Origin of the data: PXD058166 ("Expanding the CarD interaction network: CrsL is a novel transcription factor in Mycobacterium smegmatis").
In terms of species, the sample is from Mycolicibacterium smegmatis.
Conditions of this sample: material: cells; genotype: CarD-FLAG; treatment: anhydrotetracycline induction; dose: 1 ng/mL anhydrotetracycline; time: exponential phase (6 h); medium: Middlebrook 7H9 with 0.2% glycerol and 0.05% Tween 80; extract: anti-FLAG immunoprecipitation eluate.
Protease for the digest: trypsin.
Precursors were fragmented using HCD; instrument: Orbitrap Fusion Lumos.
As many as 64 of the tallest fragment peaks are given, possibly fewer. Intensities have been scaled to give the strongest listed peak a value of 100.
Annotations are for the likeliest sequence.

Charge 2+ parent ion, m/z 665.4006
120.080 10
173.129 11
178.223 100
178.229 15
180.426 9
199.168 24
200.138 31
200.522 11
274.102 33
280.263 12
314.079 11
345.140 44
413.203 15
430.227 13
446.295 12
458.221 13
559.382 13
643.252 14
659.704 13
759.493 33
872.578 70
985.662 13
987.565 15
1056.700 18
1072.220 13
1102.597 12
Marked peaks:
872.578 → y(8)
345.140 → b(4)
274.102 → b(3)
759.493 → y(7)
1056.700 → y(10)
458.221 → b(5)
430.227 → a(5)
559.382 → y(5)
985.662 → y(9)
446.295 → y(4)
Assignment: SGEAILSILSVLK
Confidence: 0.99
Runners-up: nothing close
PTMs: none
Molecular formula: C60H108N14O19
Calculated monoisotopic mass: 1328.7915 Da
Precursor error: -3.7 ppm
Cleavages seen: 6 of 12
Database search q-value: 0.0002
Species: Mycolicibacterium smegmatis